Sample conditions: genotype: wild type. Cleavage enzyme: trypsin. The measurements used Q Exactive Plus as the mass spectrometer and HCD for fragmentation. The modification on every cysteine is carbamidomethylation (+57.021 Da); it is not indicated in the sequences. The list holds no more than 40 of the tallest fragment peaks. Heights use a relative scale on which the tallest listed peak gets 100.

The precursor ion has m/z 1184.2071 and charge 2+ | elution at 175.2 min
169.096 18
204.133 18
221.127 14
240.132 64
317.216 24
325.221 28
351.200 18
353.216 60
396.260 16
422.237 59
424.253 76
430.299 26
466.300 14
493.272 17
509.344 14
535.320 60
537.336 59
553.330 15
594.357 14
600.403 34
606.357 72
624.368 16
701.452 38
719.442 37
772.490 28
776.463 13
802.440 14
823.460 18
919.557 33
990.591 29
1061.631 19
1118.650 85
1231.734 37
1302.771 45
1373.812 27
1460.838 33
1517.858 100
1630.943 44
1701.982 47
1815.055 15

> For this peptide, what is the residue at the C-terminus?
Lysine, symbol K.

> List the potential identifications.
LSIPAALALGSAALGAAFATGLLLGK, 0.99

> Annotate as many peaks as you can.
PA internal at 169.096, y2 at 204.133, PAA internal at 240.132, y3 at 317.216, IPAA internal at 353.216, PAALA internal at 424.253, y4 at 430.299, b6-H2O at 535.320, PAALAL internal at 537.336, b6 at 553.330, y6 at 600.403, y7 at 701.452, b8-H2O at 719.442, y8 at 772.490, y9 at 919.557, y10 at 990.591, y11 at 1061.631, y12 at 1118.650, y13 at 1231.734, y14 at 1302.771, y15 at 1373.812, y16 at 1460.838, y17 at 1517.858, y18 at 1630.943, y19 at 1701.982, y20 at 1815.055

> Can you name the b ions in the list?
b6.